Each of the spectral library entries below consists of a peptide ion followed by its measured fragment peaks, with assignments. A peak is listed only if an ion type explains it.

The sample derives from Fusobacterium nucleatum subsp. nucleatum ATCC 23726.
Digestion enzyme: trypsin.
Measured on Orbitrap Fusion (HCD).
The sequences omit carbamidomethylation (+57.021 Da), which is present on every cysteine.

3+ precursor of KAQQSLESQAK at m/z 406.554
129.102 100 y1-H2O
130.086 40 y1-NH3
147.113 73 y1
183.112 10 b2-NH3
200.140 35 b2
218.150 71 y2
263.143 14 b5-H2O++
310.187 23 b3-H2O
311.172 26 b3-NH3
327.130 59 int. ESQ-H2O
328.198 56 b3
329.183 31 y3-NH3
344.156 9 int. QQS
345.142 12 int. ESQ
346.208 14 y3
415.231 17 y4-H2O
433.241 88 y4
439.231 22 b4-NH3
456.258 20 b4
525.280 29 b5-H2O
526.264 47 b5-NH3
543.290 43 b5
544.274 44 y5-H2O
562.284 83 y5
675.368 15 y6
P(correct): 99%